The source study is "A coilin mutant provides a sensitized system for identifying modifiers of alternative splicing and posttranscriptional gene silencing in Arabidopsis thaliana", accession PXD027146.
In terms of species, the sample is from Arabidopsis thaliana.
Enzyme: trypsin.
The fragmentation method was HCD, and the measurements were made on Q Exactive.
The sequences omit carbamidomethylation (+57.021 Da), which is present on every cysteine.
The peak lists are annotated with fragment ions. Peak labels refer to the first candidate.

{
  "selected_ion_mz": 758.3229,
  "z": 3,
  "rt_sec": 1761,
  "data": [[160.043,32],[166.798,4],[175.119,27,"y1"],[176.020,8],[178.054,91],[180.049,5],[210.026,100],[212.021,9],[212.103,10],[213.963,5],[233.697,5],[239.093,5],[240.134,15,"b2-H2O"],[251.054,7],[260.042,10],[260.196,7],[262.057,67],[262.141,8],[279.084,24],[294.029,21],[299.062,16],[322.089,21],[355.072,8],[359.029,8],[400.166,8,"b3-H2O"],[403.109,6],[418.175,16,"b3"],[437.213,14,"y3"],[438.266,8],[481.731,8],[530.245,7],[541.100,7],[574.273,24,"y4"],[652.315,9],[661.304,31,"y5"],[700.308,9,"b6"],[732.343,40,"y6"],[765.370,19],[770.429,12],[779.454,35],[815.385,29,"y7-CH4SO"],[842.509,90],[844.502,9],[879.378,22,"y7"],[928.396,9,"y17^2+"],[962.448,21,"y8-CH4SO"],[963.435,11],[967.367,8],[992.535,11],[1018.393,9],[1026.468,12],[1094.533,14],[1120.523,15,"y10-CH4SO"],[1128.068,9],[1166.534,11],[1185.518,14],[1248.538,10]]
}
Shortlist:
1) KECPNATCGAGTFM[Oxidation]ASHFDR: 90%
Theoretical neutral mass: 2271.9460 Da; Explained intensity: 26%; Observed mass: 2271.947 Da; Stretches of unproven order: K1-C3, P4-A6, T7-F13, F18-D19